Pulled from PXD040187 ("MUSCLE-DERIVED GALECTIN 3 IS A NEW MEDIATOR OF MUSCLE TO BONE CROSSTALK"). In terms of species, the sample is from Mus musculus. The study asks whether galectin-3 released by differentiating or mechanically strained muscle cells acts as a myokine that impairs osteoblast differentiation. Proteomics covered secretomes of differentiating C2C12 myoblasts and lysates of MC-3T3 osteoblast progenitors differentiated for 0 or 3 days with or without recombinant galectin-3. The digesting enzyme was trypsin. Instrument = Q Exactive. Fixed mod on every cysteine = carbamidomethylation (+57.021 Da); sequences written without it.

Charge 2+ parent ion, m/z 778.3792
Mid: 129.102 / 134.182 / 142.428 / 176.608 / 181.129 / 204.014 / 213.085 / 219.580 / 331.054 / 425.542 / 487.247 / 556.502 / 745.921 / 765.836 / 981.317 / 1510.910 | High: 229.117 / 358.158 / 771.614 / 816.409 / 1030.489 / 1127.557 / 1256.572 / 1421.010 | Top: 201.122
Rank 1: DIEAPDVSIEGPEGK
Chance of being right: 90%
Elemental formula: C66H106N16O27 | Precursor mass error: +1.6 ppm | Intensity explained: 52% | Cleavages seen: 6 of 14 | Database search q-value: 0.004 | Source protein: AHNAK nucleoprotein (Ahnak, E9Q616) | Residues: 1414-1428 | Termini: one end was not made by the enzyme | Residues the ladder does not order: D1-I2, D6-V7, S8-E10, G11-K15
Peak annotations: 129.102 (y1-H2O), 201.122 (a2), 213.085 (internal-PD), 229.117 (b2), 358.158 (b3), 487.247 (y5), 816.409 (y8), 1030.489 (y10), 1127.557 (y11)